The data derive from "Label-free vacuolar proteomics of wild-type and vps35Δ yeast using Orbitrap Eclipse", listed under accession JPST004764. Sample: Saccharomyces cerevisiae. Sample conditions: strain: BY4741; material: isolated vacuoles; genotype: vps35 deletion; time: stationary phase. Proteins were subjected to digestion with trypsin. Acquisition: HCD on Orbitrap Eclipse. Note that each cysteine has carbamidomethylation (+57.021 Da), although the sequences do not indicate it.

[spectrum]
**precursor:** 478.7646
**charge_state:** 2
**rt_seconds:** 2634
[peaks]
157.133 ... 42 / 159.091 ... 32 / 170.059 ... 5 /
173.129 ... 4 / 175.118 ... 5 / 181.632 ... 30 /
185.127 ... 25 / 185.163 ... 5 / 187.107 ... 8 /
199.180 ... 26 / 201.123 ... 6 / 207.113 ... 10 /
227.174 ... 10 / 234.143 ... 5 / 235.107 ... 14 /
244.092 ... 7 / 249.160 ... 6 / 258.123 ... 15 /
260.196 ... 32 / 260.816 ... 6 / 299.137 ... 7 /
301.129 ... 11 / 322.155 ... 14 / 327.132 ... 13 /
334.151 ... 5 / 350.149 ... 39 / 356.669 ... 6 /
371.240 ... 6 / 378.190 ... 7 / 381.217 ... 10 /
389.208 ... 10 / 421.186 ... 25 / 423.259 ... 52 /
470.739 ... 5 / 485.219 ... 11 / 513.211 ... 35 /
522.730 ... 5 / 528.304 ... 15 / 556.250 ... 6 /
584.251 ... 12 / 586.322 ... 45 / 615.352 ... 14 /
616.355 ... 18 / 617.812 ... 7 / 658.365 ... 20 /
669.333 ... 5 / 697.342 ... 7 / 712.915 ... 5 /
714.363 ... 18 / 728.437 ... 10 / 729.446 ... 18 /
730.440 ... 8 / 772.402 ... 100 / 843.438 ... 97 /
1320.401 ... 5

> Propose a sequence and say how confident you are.
IAWYYLK (99%)

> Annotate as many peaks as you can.
y5 772.402
y6 843.438
y3 423.259
y4 586.322
a2 157.133
internal-WY 350.149
internal-WYY 513.211
Imm-W 159.091
y2 260.196
internal-AWY 421.186
b2 185.127
internal-AW 258.123
internal-WY-28 322.155
internal-YY 327.132
internal-AWYY 584.251
y5-17^2+ 378.190
internal-YY-28 299.137